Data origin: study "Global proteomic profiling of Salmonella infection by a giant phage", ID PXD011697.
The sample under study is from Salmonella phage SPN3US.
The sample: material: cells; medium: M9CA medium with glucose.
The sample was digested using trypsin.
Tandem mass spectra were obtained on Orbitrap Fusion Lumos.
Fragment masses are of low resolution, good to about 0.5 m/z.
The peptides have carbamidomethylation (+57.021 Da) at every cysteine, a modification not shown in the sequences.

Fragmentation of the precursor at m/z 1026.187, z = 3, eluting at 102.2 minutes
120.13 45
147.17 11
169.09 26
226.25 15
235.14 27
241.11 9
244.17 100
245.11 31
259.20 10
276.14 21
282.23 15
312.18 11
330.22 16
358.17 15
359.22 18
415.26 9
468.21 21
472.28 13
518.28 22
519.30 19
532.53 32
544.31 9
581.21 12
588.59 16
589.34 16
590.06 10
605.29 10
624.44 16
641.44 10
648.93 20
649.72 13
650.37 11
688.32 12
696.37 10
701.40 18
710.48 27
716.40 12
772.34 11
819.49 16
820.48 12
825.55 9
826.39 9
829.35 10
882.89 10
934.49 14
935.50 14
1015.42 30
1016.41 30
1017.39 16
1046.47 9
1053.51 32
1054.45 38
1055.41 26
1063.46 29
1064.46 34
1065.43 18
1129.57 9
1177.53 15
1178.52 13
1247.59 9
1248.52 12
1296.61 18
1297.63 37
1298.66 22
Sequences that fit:
* HPLAVSTLDELANGSFQPAIGEIDELDPK	almost certain
PTMs: none
Calculated mass: 3075.5401 Da
Matched intensity: 39%
Bond coverage: 15 of 28
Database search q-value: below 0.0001
Residues the ladder does not order: H1-P2, L3-V5, T7-L8, L11-A12, N13-Q17, P18-I20, G21-E22, D24-E25
Peak assignments:
120.13 45 imm(F)
147.17 11 y1
169.09 26 unknown
226.25 15 unknown
235.14 27 b2
241.11 9 unknown
244.17 100 y2
245.11 31 unknown
259.20 10 unknown
276.14 21 unknown
282.23 15 unknown
312.18 11 unknown
330.22 16 b3-18
358.17 15 unknown
359.22 18 y3
415.26 9 y7(2+)
468.21 21 unknown
472.28 13 y4
518.28 22 b5
519.30 19 unknown
532.53 32 b10(2+)
544.31 9 unknown
581.21 12 unknown
588.59 16 unknown
589.34 16 unknown
590.06 10 unknown
605.29 10 b6
624.44 16 b12(2+)
641.44 10 unknown
648.93 20 y12(2+)
649.72 13 unknown
650.37 11 unknown
688.32 12 b7-18
696.37 10 unknown
701.40 18 unknown
710.48 27 unknown
716.40 12 y6
772.34 11 unknown
819.49 16 b8
820.48 12 unknown
825.55 9 unknown
826.39 9 unknown
829.35 10 y7
882.89 10 unknown
934.49 14 b9
935.50 14 unknown
1015.42 30 y9
1016.41 30 unknown
1017.39 16 unknown
1046.47 9 unknown
1053.51 32 unknown
1054.45 38 unknown
1055.41 26 unknown
1063.46 29 unknown
1064.46 34 unknown
1065.43 18 unknown
1129.57 9 y21(2+)
1177.53 15 unknown
1178.52 13 unknown
1247.59 9 b12
1248.52 12 unknown
1296.61 18 y12
1297.63 37 unknown
1298.66 22 unknown